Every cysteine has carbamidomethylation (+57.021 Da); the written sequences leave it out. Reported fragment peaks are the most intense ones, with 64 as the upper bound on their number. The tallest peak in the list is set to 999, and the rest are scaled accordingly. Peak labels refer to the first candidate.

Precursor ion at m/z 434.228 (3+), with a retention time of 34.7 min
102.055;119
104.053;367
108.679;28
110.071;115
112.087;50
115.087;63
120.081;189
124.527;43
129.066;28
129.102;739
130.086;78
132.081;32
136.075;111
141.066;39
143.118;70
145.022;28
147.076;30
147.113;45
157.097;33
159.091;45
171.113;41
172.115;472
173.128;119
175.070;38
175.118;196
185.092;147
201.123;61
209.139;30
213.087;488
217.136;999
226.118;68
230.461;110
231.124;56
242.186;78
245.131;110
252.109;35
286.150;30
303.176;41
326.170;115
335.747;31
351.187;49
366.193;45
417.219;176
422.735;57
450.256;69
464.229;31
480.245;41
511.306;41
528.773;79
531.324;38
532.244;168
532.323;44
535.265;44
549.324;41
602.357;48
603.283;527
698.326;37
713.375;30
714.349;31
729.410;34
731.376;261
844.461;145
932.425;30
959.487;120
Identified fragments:
175.118,y(1) +R
303.176,y(2) +Q
417.219,y(3) +N
532.244,y(4) +D
603.283,y(5) +A
731.376,y(6) +K
366.193,y(6)++
844.461,y(7) +L
422.735,y(7)++
959.487,y(8) +D
480.245,y(8)++
528.773,y(9)++ +P
245.131,b(2) +ML
286.150,y(2)-NH3
714.349,y(6)-NH3
217.136,a(2)
185.092,internal-PD-CO
213.087,internal-PD
242.186,internal-LK
326.170,internal-LPD
104.053,immonium M
112.087,immonium R-NH3
Peptide call: MLPDLKADNQR
Conf.: 99%
Modified residues: none; Intensity explained: 55%; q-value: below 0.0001; Species: Homo sapiens

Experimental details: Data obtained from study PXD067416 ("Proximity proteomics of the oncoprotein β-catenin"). The material is from Homo sapiens. Experimental condition: strain: HEK293T; material: cells, streptavidin pull-down of biotinylated proteins; treatment: biotin; dose: 500 µM biotin; time: 3 h biotin labelling; medium: DMEM with 10% fetal bovine serum. Peptides were produced with trypsin as the protease. Mass spectrometer: LTQ Orbitrap Velos. Fragmentation method: HCD.